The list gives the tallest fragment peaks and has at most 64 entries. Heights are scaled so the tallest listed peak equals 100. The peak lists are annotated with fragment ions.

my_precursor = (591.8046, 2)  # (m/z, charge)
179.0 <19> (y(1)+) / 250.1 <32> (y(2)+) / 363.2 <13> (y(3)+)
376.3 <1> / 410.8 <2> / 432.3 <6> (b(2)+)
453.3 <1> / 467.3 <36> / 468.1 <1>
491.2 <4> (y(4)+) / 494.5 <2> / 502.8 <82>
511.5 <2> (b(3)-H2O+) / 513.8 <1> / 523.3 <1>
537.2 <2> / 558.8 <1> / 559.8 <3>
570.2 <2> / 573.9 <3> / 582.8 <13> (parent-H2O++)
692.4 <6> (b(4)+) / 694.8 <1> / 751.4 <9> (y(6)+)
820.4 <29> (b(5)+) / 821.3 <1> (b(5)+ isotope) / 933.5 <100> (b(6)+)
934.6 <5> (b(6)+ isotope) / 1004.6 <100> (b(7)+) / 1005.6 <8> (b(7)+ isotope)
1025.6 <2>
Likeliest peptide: [+229.1629]-TTPYQIAC[+57.0215]
Chance of being right: 99%
Modifications: a TMT 6/10/11-plex tag on the N-terminus and carbamidomethylation on C8
Error: -0.6 ppm
Share of listed intensity explained: 71%
Bond coverage: 5 of 7
Protein match: Threonine--tRNA ligase 1, cytoplasmic (TARS1, P26639)
Measured neutral mass: 1181.595 Da
Order taken from the database: T1-T2, P3-Y4

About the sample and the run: Species: Homo sapiens. Sample details: fraction: 18. Digestion of the proteins employed trypsin. Instrument: Orbitrap Fusion Lumos (fragmentation by CID). Fragment masses are of low resolution, good to about 0.5 m/z.